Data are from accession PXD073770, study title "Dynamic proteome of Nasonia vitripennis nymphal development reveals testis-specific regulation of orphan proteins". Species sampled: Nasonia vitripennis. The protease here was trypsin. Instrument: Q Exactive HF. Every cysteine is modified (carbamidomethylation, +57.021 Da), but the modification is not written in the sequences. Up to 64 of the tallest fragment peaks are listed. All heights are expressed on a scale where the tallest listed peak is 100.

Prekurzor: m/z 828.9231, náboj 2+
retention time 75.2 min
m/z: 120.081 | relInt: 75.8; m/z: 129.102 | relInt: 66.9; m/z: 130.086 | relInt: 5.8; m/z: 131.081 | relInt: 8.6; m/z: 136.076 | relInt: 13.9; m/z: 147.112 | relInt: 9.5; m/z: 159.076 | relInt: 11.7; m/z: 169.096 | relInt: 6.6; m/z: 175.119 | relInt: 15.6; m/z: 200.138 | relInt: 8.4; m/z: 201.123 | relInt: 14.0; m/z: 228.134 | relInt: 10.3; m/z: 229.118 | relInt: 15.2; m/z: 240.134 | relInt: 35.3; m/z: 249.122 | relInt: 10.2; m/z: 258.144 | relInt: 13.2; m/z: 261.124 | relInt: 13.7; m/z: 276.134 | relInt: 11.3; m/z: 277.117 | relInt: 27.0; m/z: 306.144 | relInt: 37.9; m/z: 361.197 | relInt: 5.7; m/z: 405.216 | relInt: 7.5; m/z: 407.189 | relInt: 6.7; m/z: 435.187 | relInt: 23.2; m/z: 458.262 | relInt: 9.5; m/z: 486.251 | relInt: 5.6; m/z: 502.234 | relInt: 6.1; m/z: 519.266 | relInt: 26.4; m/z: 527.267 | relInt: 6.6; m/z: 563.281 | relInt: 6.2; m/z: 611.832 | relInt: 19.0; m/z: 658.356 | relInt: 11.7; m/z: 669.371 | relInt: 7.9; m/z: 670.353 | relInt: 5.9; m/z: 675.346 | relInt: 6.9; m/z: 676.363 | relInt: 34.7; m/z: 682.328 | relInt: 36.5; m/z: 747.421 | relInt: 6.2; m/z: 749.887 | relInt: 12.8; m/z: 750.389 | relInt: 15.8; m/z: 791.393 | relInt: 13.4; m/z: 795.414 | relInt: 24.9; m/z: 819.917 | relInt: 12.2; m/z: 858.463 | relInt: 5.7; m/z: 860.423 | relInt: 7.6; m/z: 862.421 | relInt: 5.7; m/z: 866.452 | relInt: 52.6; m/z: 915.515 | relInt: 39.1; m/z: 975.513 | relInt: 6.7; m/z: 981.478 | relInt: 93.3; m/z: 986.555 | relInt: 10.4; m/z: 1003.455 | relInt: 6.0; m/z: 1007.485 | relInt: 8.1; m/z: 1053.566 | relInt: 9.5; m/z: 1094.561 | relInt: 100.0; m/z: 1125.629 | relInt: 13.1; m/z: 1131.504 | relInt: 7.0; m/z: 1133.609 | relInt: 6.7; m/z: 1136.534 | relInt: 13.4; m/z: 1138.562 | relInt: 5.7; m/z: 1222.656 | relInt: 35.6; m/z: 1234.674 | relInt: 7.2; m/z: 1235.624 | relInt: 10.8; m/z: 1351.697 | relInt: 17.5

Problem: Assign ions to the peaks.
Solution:
1094.561 y9
981.478 y8
120.081 immonium F
866.452 y7
306.144 b3
682.328 y5
1222.656 y10
240.134 internal EK-H2O
676.363 b6
277.117 internal FE
519.266 y4
795.414 y6
435.187 b4
611.832 y10(2+)
1351.697 y11
750.389 y12(2+) M+1
175.119 y1
229.118 internal LD
201.123 internal LD-CO
136.076 immonium Y
791.393 b7
258.144 internal EK
749.887 y12(2+)
819.917 precursor-H2O(2+)
658.356 b6-H2O
159.076 b2
249.122 internal FE-CO
131.081 a2
405.216 internal FEK
975.513 b9
407.189 a4
563.281 b5
502.234 y4-NH3
862.421 b8
361.197 y2
486.251 internal EKLD

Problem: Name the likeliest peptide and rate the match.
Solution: SAFEKLDALYGTWR (confident)

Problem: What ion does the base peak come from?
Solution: Identity of m/z 1094.561: y9 - the last 9 residues (LDALYGTWR), charge 1+.

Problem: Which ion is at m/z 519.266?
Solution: m/z: 519.266 | Ion: y4 | Description: the last 4 residues (GTWR), charge 1+

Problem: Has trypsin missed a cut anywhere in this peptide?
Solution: 1, namely after K5.